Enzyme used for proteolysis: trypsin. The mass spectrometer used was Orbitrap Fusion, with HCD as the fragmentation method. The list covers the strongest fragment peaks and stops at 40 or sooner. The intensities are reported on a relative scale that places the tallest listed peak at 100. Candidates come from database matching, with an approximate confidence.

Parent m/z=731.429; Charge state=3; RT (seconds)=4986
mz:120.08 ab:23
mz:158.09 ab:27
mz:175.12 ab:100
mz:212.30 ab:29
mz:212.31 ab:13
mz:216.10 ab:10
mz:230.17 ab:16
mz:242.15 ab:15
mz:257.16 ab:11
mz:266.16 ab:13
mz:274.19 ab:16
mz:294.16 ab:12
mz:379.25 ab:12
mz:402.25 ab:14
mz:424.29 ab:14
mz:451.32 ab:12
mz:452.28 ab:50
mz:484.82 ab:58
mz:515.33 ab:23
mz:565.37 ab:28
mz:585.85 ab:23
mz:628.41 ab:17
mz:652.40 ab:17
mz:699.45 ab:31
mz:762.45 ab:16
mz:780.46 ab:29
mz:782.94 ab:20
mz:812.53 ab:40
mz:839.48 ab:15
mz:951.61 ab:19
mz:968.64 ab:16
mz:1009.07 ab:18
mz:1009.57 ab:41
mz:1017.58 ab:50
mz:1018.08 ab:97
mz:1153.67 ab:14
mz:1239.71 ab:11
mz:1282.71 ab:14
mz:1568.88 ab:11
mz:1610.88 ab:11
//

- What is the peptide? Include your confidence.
  * (+304.21)-FLSQIESDRLALLQVR (very strong, 99%)

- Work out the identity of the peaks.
  120.08	immonium F
158.09	y1-NH3
175.12	y1
216.10	internal SQ
242.15	internal QI
257.16	y2-NH3
274.19	y2
402.25	y3
424.29	a1
452.28	b1
484.82	y8^2
515.33	y4
565.37	b2
585.85	y10^2
628.41	y5
652.40	b3
699.45	y6
762.45	b4-H2O
780.46	b4
782.94	b11^2
812.53	y7
839.48	b12^2
951.61	y8-NH3
968.64	y8
1153.67	y10-NH3
1282.71	y11-NH3
1610.88	y14-NH3

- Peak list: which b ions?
  b1, b2, b3, b4, b11 and b12.

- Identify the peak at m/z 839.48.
  The ion observed at m/z 839.48 is b12^2. It represents the first 12 residues (FLSQIESDRLAL), charge 2+.

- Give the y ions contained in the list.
  y1, y2, y3, y4, y5, y6, y7, y8 and y10.

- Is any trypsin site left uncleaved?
  Total missed: 1 (after R9).